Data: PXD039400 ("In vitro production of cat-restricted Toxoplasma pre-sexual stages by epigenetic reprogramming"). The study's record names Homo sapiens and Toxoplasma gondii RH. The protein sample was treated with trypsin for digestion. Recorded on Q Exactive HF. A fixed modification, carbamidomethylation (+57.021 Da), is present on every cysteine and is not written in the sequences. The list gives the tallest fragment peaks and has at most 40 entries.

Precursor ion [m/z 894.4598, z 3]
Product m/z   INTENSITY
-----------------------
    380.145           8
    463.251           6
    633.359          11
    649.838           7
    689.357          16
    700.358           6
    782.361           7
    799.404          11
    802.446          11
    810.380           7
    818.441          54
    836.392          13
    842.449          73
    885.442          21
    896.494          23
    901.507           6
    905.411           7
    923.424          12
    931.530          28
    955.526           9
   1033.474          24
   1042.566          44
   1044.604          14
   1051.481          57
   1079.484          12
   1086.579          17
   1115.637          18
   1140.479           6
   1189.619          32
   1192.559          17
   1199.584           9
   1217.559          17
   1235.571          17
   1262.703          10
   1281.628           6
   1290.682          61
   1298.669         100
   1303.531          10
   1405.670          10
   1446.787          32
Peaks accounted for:
  463.251 y4
  633.359 y6
  810.380 b17-H2O++
  818.441 y8
  836.392 b9
  905.411 b10-H2O
  923.424 b10
  931.530 y9
  1033.474 b11-H2O
  1044.604 y10
  1051.481 b11
  1115.637 y11
  1217.559 b13-H2O
  1235.571 b13
  1262.703 y12
  1446.787 y14
Match: SGPSHPSSVSQPSPSFALLGQGLSQTK - fairly high
Elemental formula: C116H185N33O40 | Monoisotopic mass: 2680.3457 Da | Share of listed intensity explained: 39% | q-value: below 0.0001 | Protein's organism: Toxoplasma gondii | Order not fixed by the main ion series: S1-V9, P12-S13, P14-S15, G20-Q21, G22-L23, S24-K27